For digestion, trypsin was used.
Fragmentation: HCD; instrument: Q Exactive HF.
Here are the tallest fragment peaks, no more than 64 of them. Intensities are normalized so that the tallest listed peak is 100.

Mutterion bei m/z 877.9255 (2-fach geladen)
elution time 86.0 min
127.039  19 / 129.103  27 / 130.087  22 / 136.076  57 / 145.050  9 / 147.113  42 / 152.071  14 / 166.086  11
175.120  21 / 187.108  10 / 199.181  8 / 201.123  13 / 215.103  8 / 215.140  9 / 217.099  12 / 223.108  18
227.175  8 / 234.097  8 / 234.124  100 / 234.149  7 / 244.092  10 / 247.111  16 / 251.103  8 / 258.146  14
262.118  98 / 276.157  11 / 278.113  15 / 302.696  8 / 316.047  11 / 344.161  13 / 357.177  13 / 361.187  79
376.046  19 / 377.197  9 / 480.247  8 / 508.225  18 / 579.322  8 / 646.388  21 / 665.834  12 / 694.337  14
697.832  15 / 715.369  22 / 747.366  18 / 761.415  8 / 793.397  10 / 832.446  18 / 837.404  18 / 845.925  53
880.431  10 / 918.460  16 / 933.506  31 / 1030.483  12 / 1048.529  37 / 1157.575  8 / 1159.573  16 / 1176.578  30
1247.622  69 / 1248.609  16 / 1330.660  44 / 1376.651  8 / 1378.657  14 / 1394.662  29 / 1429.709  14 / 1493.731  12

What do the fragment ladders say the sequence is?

Charge 2+ and m/z 877.9255 put the neutral mass of the precursor at 1753.836 Da.

Starting from water plus a proton (19.018), the y series reads from the C-terminus:
y1 147.113: +128.095 = K
y2 276.157: +129.044 = E
y3 377.197: +101.040 = T
y5 646.388: +269.191 = a gap (could be L/I + R, in either order)
y6 761.415: +115.027 = D
y7 832.446: +71.031 = A
y8 933.506: +101.060 = T
y9 1048.529: +115.023 = D
y10 1176.578: +128.049 = Q
y11 1247.622: +71.044 = A
y12 1394.662: +147.040 = M(+15.99)
y13 1493.731: +99.069 = V
End of the y ladder to MH+: 261.11 = a gap (could be F + N, in either order)

b series, read from the N-terminus, beginning at a proton (1.007):
b2 262.118: +261.111 = a gap (could be F + N, in either order)
b3 361.187: +99.069 = V
b4 508.225: +147.038 = M(+15.99)
b? 1378.657: +870.432 = a gap, left open
End of the b ladder to MH+ - H2O: 358.18 = a gap, left open

From these steps alone: <261.111>VM[Oxidation]AQDTAD<269.191>TEK.

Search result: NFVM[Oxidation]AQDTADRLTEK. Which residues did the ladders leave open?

- NF: calculated 261.111, observed 261.111
- RL: calculated 269.185, observed 269.191
Peptide mass: 1753.830 Da (calculated).

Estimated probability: 99%
Assignments: y1-H2O (129.10), y1-NH3 (130.09), y1 (147.11), int(LT) (215.14), a2 (234.12), int(QD) (244.09), int(VM[Oxidation]) (247.11), y2-H2O (258.15), b2 (262.12), y2 (276.16), b3-NH3 (344.16), b3 (361.19), y3 (377.20), b4 (508.23), y5 (646.39), y12-CH4SO^2+ (665.83), y12^2+ (697.83), y13-CH4SO^2+ (715.37), y13^2+ (747.37), y6 (761.42), y7 (832.45), precursor-CH4SO^2+ (845.93), y8 (933.51), y9 (1048.53), y10-NH3 (1159.57), y10 (1176.58), y11 (1247.62), y12-CH4SO (1330.66), y12-H2O (1376.65), b12 (1378.66), y12 (1394.66), y13 (1493.73)